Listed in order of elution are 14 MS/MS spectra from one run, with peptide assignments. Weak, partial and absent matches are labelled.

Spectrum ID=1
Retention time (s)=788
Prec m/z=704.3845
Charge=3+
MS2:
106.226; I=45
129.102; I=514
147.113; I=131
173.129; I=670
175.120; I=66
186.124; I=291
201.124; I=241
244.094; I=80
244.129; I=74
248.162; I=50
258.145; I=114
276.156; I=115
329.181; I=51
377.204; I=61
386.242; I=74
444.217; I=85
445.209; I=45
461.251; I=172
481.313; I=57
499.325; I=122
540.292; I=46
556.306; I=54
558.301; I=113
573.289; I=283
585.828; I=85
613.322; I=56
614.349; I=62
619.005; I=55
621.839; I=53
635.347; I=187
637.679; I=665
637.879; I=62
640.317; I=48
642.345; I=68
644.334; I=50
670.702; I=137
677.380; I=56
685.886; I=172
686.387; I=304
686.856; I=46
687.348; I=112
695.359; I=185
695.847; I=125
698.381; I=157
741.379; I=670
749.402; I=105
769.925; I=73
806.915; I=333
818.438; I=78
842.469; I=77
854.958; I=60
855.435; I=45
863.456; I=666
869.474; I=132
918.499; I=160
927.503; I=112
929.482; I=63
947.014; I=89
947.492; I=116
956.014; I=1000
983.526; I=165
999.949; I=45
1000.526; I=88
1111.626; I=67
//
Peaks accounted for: 129.102 y1-H2O+, 147.113 y1+, 173.129 a2+, 186.124 internal GK, 201.124 b2+, 258.145 b3+, 276.156 y2+, 386.242 b4+, 481.313 b5-H2O+, 499.325 b5+, 556.306 y10++, 573.289 y5+, 613.322 b12-NH3++, 614.349 b6+, 621.839 b12++, 635.347 y12++, 637.679 y18+++, 644.334 y6+, 670.702 y19+++, 677.380 b13-NH3++, 685.886 b13++, 698.381 prec-H2O+++, 741.379 y7+, 749.402 y14++, 769.925 b15++, 806.915 y15++, 842.469 b8+, 863.456 y16++, 869.474 y8+, 918.499 b18++, 927.503 y17++, 947.014 y18-H2O++, 947.492 y18-NH3++, 956.014 y18++, 983.526 y9+, 1000.526 b10+, 1111.626 y10+
Peptide call: TVGKIDLDSAKNKPAPAEEK (0.99)
PTMs: none
Elemental formula: C91H155N25O32
Precursor mass error: +2.2 ppm
Matched intensity: 78%

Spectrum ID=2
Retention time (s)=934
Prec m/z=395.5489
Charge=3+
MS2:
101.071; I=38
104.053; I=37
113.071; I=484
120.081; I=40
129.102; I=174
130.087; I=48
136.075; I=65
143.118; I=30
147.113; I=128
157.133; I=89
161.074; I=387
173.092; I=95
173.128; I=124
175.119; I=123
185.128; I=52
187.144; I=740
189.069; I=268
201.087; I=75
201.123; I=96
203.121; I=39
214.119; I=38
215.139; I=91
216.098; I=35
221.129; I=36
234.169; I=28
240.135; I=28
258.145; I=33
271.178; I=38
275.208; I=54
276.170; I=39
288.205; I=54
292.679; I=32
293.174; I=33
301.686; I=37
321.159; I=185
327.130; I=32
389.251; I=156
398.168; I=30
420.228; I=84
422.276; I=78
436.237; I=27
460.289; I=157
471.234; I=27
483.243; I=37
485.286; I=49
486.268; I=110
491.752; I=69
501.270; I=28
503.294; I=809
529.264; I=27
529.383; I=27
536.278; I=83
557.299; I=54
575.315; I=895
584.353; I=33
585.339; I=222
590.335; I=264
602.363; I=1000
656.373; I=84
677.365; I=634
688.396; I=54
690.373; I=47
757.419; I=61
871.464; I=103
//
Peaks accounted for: 120.081 imm. F, 129.102 y1-H2O+, 130.087 y1-NH3+, 136.075 imm. Y, 147.113 y1+, 157.133 a2+, 185.128 b2+, 275.208 y2+, 293.174 y4++, 422.276 y3+, 436.237 y7++, 491.752 y8-H2O++, 501.270 a5+, 529.264 b5+, 536.278 y9++, 585.339 y4+, 656.373 y5+, 757.419 y6+, 871.464 y7+
Peptide call: LAENTAYFKK (0.90)
PTMs: none
Elemental formula: C55H85N13O16
Precursor mass error: +1.0 ppm
Matched intensity: 16%

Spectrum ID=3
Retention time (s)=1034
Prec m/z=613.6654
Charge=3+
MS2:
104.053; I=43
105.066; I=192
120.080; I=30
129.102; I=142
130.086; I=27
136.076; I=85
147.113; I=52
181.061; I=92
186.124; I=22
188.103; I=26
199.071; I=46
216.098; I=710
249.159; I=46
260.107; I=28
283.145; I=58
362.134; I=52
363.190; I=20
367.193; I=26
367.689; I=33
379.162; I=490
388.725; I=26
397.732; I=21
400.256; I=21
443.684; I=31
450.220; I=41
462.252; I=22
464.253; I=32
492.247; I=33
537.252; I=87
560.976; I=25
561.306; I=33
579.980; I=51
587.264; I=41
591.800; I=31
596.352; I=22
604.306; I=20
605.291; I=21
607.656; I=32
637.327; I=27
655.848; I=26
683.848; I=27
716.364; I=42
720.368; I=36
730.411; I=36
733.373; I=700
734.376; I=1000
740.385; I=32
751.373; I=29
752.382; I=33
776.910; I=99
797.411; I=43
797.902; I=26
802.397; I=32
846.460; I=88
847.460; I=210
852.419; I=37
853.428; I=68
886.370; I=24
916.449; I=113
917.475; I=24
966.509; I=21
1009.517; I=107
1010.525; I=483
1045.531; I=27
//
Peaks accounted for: 129.102 y1-H2O+, 130.086 y1-NH3+, 147.113 y1+, 388.725 b7-H2O++, 397.732 b7++, 400.256 b4+, 462.252 b8++, 560.976 y13+++, 561.306 y13+++ isotope, 579.980 y14+++, 591.800 y9++, 607.656 prec-H2O+++, 655.848 y10++, 683.848 b11++, 720.368 y11++, 730.411 y6+, 740.385 b12++, 776.910 y12++, 797.411 b13++, 1045.531 y8+
Peptide call: TGKLEKHEWEQLNVK (0.90)
PTMs: none
Elemental formula: C82H131N23O25
Precursor mass error: +3.1 ppm
Matched intensity: 13%
Likely co-fragmented peptide: SQYIPVSSTDK, 2+, precursor 612.81. Ions: 216.098 b2+, 363.190 y3+, 379.162 b3+, 450.220 y4+, 492.247 b4+, 537.252 y5+, 733.373 y7+, 846.460 y8+, 1009.517 y9+

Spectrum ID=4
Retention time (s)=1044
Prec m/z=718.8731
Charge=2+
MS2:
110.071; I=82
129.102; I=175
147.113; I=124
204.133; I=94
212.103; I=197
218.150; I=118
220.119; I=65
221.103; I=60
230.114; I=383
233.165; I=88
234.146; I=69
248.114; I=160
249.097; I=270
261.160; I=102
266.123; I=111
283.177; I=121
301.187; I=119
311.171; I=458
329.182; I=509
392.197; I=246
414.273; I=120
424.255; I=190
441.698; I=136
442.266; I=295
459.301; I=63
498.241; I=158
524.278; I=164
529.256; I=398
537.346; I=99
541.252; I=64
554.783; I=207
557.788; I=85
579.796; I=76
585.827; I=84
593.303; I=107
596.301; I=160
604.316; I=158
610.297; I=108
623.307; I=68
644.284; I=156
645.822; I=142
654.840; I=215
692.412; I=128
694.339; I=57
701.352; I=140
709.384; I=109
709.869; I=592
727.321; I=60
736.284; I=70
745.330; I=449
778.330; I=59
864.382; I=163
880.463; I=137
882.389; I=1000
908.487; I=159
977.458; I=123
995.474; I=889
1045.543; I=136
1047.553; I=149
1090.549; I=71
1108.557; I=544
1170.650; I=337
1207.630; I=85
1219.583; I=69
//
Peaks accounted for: 129.102 y1-H2O+, 147.113 y1+, 233.165 a2+, 234.146 y2+, 261.160 b2+, 524.278 y9++, 579.796 y10-H2O++, 593.303 b10-H2O++, 623.307 y5+, 645.822 b11++, 694.339 y6+, 709.869 prec-H2O++, 1047.553 y9+
Peptide call: IFEPQKAPYESK (0.70)

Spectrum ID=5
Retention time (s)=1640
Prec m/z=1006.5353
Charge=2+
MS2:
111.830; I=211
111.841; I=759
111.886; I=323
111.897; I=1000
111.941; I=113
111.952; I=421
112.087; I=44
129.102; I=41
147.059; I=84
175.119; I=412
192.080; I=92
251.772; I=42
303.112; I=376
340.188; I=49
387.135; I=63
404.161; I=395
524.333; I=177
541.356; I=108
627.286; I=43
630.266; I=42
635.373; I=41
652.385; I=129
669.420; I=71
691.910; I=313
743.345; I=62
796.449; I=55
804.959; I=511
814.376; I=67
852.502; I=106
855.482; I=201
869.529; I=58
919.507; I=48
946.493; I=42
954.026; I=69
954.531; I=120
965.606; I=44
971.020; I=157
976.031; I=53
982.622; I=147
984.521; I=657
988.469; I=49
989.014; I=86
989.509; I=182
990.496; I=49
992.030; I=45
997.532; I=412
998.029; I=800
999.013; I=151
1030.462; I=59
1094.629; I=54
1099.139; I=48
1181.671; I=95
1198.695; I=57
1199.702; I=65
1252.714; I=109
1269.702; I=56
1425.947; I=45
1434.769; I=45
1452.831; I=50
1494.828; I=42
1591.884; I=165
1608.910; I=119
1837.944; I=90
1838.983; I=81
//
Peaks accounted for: 112.087 imm. R-NH3, 147.059 a1+, 175.119 y1+, 303.112 b2+, 340.188 internal PEL, 387.135 b3-NH3+, 404.161 b3+, 524.333 y4-NH3+, 541.356 y4+, 630.266 b5+, 635.373 y11++, 652.385 y5-NH3+, 669.420 y5+, 691.910 y12++, 743.345 b6+, 796.449 y14-NH3++, 804.959 y14++, 814.376 b7+, 852.502 y7-NH3+, 855.482 y15++, 869.529 y7+, 919.507 y16++, 965.606 y8-NH3+, 982.622 y8+, 997.532 prec-H2O++, 998.029 prec-NH3++, 1030.462 b9+, 1094.629 y9-NH3+, 1181.671 y10-NH3+, 1198.695 y10+, 1199.702 y10+ isotope, 1252.714 y11-NH3+, 1494.828 y13-NH3+, 1591.884 y14-NH3+, 1608.910 y14+, 1837.944 b16+
Peptide call: C[+71.0371]QTPELASEITVQPIRR (0.90)

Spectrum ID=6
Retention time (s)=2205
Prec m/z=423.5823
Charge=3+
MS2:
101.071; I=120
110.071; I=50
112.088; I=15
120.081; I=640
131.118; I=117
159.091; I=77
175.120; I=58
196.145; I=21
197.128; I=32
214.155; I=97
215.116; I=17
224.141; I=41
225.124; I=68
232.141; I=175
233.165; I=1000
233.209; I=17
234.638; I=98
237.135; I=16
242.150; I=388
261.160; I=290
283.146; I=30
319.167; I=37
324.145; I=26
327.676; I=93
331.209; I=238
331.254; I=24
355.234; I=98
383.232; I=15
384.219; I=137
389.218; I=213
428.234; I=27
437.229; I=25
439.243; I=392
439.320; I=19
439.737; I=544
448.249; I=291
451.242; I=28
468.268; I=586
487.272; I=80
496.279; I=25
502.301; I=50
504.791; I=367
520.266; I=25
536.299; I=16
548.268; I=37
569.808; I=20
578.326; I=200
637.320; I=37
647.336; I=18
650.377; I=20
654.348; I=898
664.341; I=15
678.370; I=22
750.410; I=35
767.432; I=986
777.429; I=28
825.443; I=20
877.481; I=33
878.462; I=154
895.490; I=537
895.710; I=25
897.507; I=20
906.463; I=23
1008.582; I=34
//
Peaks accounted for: 101.071 imm. Q, 110.071 imm. H, 112.088 imm. R-NH3, 120.081 imm. F, 159.091 imm. W, 175.120 y1+, 214.155 internal IQ-CO, 215.116 y2-NH3+, 232.141 y2+, 233.165 a2+, 234.638 y4++, 237.135 internal HV, 242.150 internal IQ, 261.160 b2+, 319.167 y5-NH3++, 324.145 internal WH, 327.676 y5++, 331.209 y3+, 355.234 internal IQL, 384.219 y6++, 389.218 internal FIQ, 437.229 internal LWH, 439.737 y7-NH3++, 448.249 y7++, 451.242 y4-NH3+, 468.268 y4+, 496.279 y8-NH3++, 502.301 b4+, 504.791 y8++, 536.299 internal LWHV, 569.808 y9-NH3++, 578.326 y9++, 637.320 y5-NH3+, 654.348 y5+, 750.410 y6-NH3+, 767.432 y6+, 878.462 y7-NH3+, 895.490 y7+, 1008.582 y8+
Peptide call: IFIQLWHVGR (0.99)
PTMs: none
Elemental formula: C62H93N17O12
Precursor mass error: +4.8 ppm
Matched intensity: 88%

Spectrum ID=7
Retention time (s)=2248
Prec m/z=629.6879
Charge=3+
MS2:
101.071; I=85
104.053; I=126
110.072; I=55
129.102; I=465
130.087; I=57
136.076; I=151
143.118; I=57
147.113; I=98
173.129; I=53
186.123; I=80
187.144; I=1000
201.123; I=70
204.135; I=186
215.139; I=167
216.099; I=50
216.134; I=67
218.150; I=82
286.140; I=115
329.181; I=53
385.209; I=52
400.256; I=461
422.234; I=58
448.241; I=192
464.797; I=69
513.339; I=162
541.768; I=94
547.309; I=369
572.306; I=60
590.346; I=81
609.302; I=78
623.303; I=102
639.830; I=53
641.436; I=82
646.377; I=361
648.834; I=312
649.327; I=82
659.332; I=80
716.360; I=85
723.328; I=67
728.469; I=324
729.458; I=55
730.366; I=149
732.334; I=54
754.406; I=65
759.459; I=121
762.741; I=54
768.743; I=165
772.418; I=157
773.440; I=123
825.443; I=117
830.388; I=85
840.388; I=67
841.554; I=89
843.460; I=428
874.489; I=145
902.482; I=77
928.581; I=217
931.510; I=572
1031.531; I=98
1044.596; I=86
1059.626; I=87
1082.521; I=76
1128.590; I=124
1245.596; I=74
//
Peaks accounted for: 129.102 y1-H2O+, 130.087 y1-NH3+, 147.113 y1+, 201.123 y2-NH3+, 216.099 b2+, 218.150 y2+, 286.140 internal IGD, 329.181 y3-H2O+, 385.209 internal GDLV, 422.234 b8++, 448.241 y4+, 547.309 y5+, 572.306 b5+, 646.377 y6+, 659.332 b6+, 754.406 b7-H2O+, 759.459 y7+, 772.418 b7+, 825.443 b8-H2O+, 843.460 b8+, 874.489 y8+, 931.510 y9+, 1044.596 y10+, 1128.590 b11+
Peptide call: NTDKLSLAIGDLVVTEAK (0.99)
PTMs: none
Elemental formula: C82H143N21O29
Precursor mass error: +3.1 ppm
Matched intensity: 42%

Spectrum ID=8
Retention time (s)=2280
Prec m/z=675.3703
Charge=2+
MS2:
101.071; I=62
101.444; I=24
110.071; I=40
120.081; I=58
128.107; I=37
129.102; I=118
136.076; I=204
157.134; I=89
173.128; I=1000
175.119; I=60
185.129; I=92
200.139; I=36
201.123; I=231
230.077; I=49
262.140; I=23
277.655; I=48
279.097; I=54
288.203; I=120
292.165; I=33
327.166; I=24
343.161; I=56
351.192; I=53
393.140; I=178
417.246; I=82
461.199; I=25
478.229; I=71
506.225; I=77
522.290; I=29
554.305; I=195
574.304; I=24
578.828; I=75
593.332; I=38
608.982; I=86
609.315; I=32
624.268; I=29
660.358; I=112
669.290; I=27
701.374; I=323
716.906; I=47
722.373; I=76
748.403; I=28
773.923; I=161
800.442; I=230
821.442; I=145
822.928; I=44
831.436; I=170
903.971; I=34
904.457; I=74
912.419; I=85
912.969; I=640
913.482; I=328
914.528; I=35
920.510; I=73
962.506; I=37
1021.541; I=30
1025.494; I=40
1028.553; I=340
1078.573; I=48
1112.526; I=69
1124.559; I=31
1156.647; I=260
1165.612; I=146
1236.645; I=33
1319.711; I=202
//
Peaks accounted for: 120.081 imm. F, 129.102 y1-H2O+, 157.134 a2+, 185.129 b2+, 262.140 y2+, 522.290 y4+, 574.304 y11-H2O++, 593.332 y5+, 722.373 y6+, 821.442 y7+, 920.510 y8+, 1078.573 y10+, 1165.612 y11+, 1236.645 y12+
Peptide call: LASGTVVEAFLDK (0.90)
PTMs: none
Elemental formula: C61H100N14O20
Precursor mass error: +1.6 ppm
Matched intensity: 14%
Likely co-fragmented peptide: TVYDNLYKDIVFHEIR, 3+, precursor 675.69. Ions: 175.119 y1+, 201.123 b2+, 288.203 y2+, 417.246 y3+, 554.305 y4+, 701.374 y5+, 800.442 y6+, 1028.553 y8+, 1112.526 b9+, 1156.647 y9+, 1319.711 y10+

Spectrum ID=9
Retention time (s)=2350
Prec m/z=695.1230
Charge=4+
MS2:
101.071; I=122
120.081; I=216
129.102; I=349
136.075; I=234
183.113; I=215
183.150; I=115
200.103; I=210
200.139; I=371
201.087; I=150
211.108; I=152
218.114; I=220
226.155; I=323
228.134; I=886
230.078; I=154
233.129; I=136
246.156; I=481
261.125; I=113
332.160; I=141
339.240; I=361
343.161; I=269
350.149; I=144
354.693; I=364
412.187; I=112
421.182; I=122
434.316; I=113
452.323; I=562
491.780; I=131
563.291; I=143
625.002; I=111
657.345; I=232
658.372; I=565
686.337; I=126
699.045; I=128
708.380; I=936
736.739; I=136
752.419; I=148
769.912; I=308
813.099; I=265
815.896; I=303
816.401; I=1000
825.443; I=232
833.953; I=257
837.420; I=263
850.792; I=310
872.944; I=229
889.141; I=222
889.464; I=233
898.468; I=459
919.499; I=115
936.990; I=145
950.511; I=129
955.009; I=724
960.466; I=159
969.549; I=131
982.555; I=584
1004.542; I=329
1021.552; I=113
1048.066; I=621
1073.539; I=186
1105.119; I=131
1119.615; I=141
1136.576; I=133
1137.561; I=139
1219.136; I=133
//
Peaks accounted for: 101.071 imm. Q, 120.081 imm. F, 200.139 a2+, 211.108 b2-NH3+, 228.134 b2+, 230.078 internal DN, 343.161 internal NID, 491.780 y8++, 658.372 y5+, 699.045 y18+++, 736.739 y19+++, 769.912 y13++, 813.099 y21+++, 825.443 y14-NH3++, 833.953 y14++, 850.792 y22+++, 889.464 b16-H2O++, 898.468 b16++, 955.009 y16++, 982.555 b9+, 1004.542 y17++, 1048.066 y18++, 1119.615 y9+, 1219.136 y21++
Peptide call: INIDNLSVLEQFGSKHPNIPVC[+71.0371]IR (0.90)

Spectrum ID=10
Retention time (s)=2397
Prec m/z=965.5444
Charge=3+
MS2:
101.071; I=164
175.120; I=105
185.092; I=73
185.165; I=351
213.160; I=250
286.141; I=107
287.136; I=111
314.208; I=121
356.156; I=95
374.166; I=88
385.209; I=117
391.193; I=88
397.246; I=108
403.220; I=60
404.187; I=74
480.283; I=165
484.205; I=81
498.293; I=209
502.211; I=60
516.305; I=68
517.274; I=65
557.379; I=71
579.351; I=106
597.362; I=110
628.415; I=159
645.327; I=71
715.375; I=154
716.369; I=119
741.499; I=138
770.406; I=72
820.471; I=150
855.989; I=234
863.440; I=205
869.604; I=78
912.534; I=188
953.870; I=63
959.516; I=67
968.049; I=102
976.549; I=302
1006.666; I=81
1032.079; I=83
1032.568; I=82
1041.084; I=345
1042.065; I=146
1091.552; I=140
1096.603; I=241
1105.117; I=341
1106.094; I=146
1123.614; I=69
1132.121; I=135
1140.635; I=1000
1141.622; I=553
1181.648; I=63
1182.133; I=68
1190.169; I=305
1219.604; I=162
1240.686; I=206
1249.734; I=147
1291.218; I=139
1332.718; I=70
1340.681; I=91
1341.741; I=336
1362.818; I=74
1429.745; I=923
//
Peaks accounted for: 101.071 imm. Q, 175.120 y1+, 185.165 a2+, 213.160 b2+, 314.208 b3+, 397.246 b4-H2O+, 403.220 internal TTTV, 498.293 b5-H2O+, 516.305 b5+, 557.379 y5+, 597.362 b6-H2O+, 628.415 y6+, 741.499 y7+, 820.471 y14++, 855.989 y15++, 869.604 y8+, 912.534 y16++, 968.049 y17-NH3++, 976.549 y17++, 1006.666 y9+, 1032.079 y18-H2O++, 1032.568 y18-NH3++, 1041.084 y18++, 1096.603 y19-NH3++, 1105.117 y19++, 1132.121 y20-NH3++, 1140.635 y20++, 1181.648 y21-NH3++, 1190.169 y21++, 1240.686 y22++, 1249.734 y11+, 1291.218 y23++, 1332.718 y24-H2O++, 1341.741 y24++, 1362.818 y12+
Peptide call: VITTTVAQEQLANYINEHKIAGLIVR (0.99)
PTMs: none
Elemental formula: C129H216N36O39
Precursor mass error: +3.0 ppm
Matched intensity: 61%
Likely co-fragmented peptide: SAQSQPIQDIFAQINDR, 2+, precursor 965.99. Ions: 287.136 b3+, 374.166 b4+, 404.187 y3+, 517.274 y4+, 716.369 y6+, 863.440 y7+, 1091.552 y9+, 1219.604 y10+, 1429.745 y12+

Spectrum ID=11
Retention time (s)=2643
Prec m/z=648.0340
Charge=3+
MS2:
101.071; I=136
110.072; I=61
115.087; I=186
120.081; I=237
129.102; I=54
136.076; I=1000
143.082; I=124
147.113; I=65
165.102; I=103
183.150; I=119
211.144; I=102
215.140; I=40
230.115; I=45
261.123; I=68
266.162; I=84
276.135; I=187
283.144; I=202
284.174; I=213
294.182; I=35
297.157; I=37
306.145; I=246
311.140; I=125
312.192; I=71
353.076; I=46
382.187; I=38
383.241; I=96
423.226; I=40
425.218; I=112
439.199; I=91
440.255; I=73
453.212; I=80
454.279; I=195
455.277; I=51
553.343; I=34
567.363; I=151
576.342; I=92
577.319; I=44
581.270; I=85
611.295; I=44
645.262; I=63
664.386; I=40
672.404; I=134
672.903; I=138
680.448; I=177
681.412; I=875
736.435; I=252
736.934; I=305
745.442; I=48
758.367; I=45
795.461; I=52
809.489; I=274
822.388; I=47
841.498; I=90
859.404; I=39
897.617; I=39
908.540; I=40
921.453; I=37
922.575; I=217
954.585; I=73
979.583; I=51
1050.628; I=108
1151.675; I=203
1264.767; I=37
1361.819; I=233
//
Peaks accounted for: 101.071 imm. Q, 110.072 imm. H, 115.087 a2+, 120.081 imm. F, 129.102 y1-H2O+, 136.076 imm. Y, 143.082 b2+, 147.113 y1+, 183.150 internal PL-CO, 211.144 internal PL, 215.140 internal LT, 230.115 internal TQ, 266.162 y2-H2O+, 276.135 internal FQ, 283.144 internal YF-CO, 284.174 y2+, 294.182 internal PLT-H2O, 306.145 b3+, 311.140 internal YF, 312.192 internal PLT, 383.241 y3+, 425.218 a4+, 439.199 internal YFQ, 440.255 internal QPLT, 453.212 b4+, 454.279 y4+, 567.363 y5+, 576.342 y10++, 581.270 b5+, 672.404 y12-H2O++, 672.903 y12-NH3++, 680.448 y6+, 681.412 y12++, 736.435 y13-H2O++, 736.934 y13-NH3++, 745.442 y13++, 809.489 y7+, 922.575 y8+, 1050.628 y9+, 1151.675 y10+, 1264.767 y11+, 1361.819 y12+
Peptide call: AAYFQPLTQLELIAVHK (0.99)
PTMs: none
Elemental formula: C92H144N22O24
Precursor mass error: +4.0 ppm
Matched intensity: 87%

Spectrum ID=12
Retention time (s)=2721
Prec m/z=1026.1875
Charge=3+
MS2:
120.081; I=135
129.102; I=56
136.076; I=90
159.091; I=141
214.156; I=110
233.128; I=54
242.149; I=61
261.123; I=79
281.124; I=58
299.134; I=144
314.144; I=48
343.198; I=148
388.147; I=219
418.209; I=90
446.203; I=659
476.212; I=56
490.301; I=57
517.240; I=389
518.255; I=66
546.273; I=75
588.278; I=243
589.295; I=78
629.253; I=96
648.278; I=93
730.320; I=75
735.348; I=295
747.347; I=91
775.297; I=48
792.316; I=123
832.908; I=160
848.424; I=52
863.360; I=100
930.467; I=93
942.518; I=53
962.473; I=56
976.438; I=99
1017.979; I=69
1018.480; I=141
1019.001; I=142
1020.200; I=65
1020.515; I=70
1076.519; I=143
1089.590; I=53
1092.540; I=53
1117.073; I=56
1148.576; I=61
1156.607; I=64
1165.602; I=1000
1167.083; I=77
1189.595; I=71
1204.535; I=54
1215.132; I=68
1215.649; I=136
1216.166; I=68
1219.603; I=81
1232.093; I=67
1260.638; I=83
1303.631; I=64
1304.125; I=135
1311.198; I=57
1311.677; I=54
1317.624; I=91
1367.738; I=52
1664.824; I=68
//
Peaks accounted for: 120.081 imm. F, 129.102 y1-H2O+, 136.076 imm. Y, 159.091 imm. W, 281.124 b3-H2O+, 299.134 b3+, 490.301 y4+, 546.273 internal PYWV, 648.278 b5+, 730.320 b6-NH3+, 747.347 b6+, 1020.515 prec-NH3+++, 1089.590 y9+, 1117.073 y19++, 1156.607 y20-H2O++, 1165.602 y20++, 1215.132 y21++
Peptide call: NSPYWVPPIINDELDSFNKDKNPVFK (0.60)

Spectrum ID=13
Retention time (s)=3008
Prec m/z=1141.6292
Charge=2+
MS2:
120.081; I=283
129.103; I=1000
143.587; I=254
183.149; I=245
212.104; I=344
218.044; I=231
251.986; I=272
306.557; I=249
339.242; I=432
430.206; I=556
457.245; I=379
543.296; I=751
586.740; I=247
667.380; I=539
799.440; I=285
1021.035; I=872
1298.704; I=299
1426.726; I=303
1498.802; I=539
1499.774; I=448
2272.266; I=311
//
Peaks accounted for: 120.081 imm. F, 339.242 b3+, 430.206 internal PNFA, 457.245 y3+, 543.296 internal PNFAI, 667.380 y5+, 799.440 b15-H2O++, 1021.035 y18++, 1498.802 y13+
Peptide call: KIPNFAISLSESITNPIKYF (0.90)
PTMs: none
Elemental formula: C108H168N24O30
Precursor mass error: +3.5 ppm
Matched intensity: 52%

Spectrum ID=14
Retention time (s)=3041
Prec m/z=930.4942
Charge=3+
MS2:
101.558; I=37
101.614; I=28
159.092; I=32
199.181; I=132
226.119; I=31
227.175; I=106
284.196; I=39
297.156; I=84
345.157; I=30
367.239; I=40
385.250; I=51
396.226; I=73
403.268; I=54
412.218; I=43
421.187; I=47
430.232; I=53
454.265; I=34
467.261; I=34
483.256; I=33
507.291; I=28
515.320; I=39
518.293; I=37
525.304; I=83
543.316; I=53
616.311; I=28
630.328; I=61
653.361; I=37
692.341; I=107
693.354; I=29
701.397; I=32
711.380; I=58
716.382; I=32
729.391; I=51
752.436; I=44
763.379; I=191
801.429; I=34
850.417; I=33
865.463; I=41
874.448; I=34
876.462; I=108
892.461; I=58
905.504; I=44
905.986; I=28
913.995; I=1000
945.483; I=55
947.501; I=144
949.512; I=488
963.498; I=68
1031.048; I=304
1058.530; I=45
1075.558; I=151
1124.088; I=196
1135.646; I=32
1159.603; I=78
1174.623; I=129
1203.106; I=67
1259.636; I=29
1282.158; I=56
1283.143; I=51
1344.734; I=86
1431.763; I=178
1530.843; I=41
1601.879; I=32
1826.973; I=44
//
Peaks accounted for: 159.092 imm. W, 199.181 a2+, 226.119 internal APG, 227.175 b2+, 284.196 b3+, 297.156 internal APGA, 345.157 internal SAW, 367.239 b4-H2O+, 385.250 b4+, 396.226 internal PGAAV, 403.268 y3+, 421.187 internal AWY, 454.265 b5-H2O+, 483.256 internal PGAAVS, 515.320 a6+, 518.293 y4+, 525.304 b6-H2O+, 543.316 b6+, 692.341 y5+, 701.397 a7+, 711.380 b7-H2O+, 716.382 y13++, 729.391 b7+, 763.379 y6+, 801.429 y15++, 865.463 y17++, 874.448 b8-H2O+, 876.462 y7+, 892.461 b8+, 913.995 y18++, 945.483 b9-H2O+, 947.501 y8+, 949.512 y19++, 963.498 b9+, 1031.048 y20++, 1058.530 y9-NH3+, 1075.558 y9+, 1124.088 y21++, 1159.603 y22++, 1174.623 y10+, 1203.106 y23++, 1259.636 b13+, 1282.158 y25++, 1344.734 y12+, 1431.763 y13+, 1530.843 y14+, 1601.879 y15+, 1826.973 y18+
Peptide call: LLGTSAWYAPGAAVSGLVQAIAC[+71.0371]DQKK (0.90)

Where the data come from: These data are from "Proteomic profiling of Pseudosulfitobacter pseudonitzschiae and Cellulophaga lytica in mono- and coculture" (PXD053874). Organisms in this study: Cellulophaga lytica and Pseudosulfitobacter pseudonitzschiae. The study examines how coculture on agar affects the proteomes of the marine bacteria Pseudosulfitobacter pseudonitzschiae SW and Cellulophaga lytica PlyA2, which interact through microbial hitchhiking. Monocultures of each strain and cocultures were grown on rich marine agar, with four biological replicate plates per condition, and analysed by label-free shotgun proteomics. Cleaved with trypsin. Instrument = Orbitrap Exploris 480; fragmentation = HCD.